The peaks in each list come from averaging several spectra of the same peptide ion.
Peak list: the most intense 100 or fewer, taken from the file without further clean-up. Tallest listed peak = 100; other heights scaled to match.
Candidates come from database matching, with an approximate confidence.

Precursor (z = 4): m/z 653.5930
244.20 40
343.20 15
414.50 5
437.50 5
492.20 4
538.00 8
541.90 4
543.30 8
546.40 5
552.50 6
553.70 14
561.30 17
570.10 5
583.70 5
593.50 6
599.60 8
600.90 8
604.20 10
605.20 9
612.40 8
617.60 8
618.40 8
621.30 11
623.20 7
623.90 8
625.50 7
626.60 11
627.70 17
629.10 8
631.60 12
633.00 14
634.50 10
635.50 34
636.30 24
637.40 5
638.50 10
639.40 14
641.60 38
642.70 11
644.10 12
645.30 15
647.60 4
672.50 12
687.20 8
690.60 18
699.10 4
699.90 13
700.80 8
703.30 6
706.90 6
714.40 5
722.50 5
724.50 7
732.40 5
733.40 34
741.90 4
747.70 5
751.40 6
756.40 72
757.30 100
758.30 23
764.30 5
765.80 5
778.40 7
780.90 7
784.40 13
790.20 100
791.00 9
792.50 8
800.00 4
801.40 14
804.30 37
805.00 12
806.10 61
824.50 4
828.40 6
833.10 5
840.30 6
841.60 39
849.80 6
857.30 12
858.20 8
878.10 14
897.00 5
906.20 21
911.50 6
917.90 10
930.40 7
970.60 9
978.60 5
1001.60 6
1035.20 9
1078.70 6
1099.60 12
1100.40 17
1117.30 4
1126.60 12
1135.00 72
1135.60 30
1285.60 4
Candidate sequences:
- VTAYLSSPSHIEIIVAEEEEAVPK (confidence 99%)
Share of listed intensity explained: 34%
Order not fixed by the main ion series: V1-S6, P8-E12, P23-K24
Annotation: 244.20 = y2, 343.20 = y3, 543.30 = y5, 634.50 = b12-H2O²⁺, 635.50 = b6, 672.50 = y6, 699.90 = b13²⁺, 722.50 = b7, 756.40 = b14²⁺, 784.40 = y7-NH3, 801.40 = y7, 806.10 = b15²⁺, 841.60 = b16²⁺, 906.20 = b17²⁺, 930.40 = y8, 970.60 = b18²⁺, 1001.60 = y9, 1035.20 = b19²⁺, 1099.60 = b20²⁺, 1100.40 = y10, 1135.00 = b21²⁺, 1285.60 = b12

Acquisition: The analysed material came from Schizosaccharomyces pombe. MS2 fragmentation method: CID. Fragment m/z values are accurate only to about 0.5.